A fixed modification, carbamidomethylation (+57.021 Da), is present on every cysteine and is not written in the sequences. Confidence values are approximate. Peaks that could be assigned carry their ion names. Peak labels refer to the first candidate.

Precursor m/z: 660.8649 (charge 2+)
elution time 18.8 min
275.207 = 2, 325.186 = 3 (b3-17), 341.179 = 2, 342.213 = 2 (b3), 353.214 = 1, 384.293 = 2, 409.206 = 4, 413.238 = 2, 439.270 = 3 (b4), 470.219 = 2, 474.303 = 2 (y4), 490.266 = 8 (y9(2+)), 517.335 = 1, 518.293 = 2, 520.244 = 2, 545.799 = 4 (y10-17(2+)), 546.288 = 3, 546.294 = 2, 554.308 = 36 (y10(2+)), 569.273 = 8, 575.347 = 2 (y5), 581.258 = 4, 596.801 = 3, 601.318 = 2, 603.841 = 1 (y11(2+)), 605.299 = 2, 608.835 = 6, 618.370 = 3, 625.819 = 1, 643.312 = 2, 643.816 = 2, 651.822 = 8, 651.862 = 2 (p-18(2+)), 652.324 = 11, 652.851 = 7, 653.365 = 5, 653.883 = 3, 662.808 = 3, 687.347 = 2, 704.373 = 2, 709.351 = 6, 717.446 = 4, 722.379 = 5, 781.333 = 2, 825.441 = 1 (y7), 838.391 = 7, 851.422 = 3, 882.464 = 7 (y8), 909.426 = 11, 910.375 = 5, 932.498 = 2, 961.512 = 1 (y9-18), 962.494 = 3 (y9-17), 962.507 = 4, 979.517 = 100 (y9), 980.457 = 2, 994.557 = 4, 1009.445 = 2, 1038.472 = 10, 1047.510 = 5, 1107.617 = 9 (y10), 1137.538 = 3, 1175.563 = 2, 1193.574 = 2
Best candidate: NVKPGSYTISVR, probability 0.99
Modified residues: none
Molecular formula: C58H97N17O18
Monoisotopic mass: 1319.7197 Da
Precursor mass error: -3.4 ppm
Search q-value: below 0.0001
Residues whose order the peaks leave open: S6-Y7, I9-R12
Probably co-isolated: KALVEAEGDFDK (2+), giving y3 (409.206), y5 (581.258), y7 (781.333), y8 (910.375), y9 (1009.445)

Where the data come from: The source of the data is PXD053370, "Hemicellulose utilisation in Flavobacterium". Organism: Flavobacterium sp. F52. Conditions of this sample: strain: DSM2064 (UW101); material: whole cells; medium: minimal A medium with xyloglucan. The sample was digested using trypsin. The mass spectrometer used for acquisition was Orbitrap Fusion.